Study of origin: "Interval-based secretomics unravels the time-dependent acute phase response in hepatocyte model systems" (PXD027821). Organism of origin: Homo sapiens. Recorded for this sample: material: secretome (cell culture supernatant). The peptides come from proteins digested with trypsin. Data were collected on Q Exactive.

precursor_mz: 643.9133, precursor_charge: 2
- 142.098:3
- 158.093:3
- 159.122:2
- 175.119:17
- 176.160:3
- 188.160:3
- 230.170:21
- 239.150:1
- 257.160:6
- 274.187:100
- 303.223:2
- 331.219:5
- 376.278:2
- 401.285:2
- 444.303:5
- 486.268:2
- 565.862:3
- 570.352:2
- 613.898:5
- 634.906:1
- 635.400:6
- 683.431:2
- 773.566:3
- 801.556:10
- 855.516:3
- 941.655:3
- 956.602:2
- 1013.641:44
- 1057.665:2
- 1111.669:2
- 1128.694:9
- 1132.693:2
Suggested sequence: (+229.16)-TIK(+229.16)PDVR
Estimated confidence: 98%
Modified residues: a TMT 6/10/11-plex tag on the N-terminus and a TMT 6/10/11-plex tag on K3
Chemical formula: C52[13C]8H105N13[15N]2O15
Error: -0.2 ppm
Bonds covered: 5 of 6
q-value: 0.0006
Protein match: Fibronectin (FN1, P02751)
Observed mass: 1285.812 Da
Stretches of unproven order: P4-D5
Annotation: 158.093 is y1-NH3, 175.119 is y1, 230.170 is intact tag, 257.160 is y2-NH3, 274.187 is y2, 303.223 is a1, 331.219 is b1, 444.303 is b2, 486.268 is y4, 634.906 is precursor-H2O(2+), 635.400 is precursor-NH3(2+), 683.431 is internal IK(+229.16)PD, 773.566 is a3, 801.556 is b3, 956.602 is y6, 1013.641 is b5